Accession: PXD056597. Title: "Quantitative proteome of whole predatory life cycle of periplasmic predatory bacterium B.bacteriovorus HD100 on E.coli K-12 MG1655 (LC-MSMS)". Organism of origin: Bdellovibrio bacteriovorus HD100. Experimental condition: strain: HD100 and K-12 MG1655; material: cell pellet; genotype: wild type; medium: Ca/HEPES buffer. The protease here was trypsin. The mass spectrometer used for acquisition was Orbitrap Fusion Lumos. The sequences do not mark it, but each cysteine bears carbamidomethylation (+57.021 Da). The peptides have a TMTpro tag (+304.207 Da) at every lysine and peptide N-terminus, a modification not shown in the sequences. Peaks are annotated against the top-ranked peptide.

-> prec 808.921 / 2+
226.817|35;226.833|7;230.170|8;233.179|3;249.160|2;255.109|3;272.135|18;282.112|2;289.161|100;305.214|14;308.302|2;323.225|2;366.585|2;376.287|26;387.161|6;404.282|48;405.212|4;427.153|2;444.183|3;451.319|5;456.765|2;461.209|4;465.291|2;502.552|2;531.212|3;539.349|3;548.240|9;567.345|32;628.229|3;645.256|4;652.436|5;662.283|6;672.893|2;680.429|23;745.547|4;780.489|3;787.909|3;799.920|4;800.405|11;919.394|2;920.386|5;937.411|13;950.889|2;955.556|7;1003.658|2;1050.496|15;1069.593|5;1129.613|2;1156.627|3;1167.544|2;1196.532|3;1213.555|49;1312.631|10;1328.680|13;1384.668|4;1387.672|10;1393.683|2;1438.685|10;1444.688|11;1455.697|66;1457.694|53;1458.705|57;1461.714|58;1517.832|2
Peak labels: 289.161 y2, 461.209 y4, 548.240 y5, 662.283 y6, 937.411 y8, 1050.496 y9, 1213.555 y10, 404.282 b1, 567.345 b2, 680.429 b3, 955.556 b5, 1069.593 b6, 1156.627 b7, 1328.680 b9, 272.135 y2-NH3, 387.161 y3-NH3, 444.183 y4-NH3, 531.212 y5-NH3, 645.256 y6-NH3, 919.394 y8-H2O, 920.386 y8-NH3, 1196.532 y10-NH3, 376.287 a1, 539.349 a2, 652.436 a3, 799.920 precursor-H2O^2, 800.405 precursor-NH3^2, 405.212 int(YIQ), 305.214 intact tag
Putative IDs:
- VYIQFNSGDNR: 99%
PTMs: only the fixed ones
Theoretical neutral mass: 1615.8279 Da
Bonds covered: 7 of 10
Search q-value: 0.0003
Neutral mass: 1615.827 Da
Order not fixed by the main ion series: Q4-F5, G8-D9, N10-R11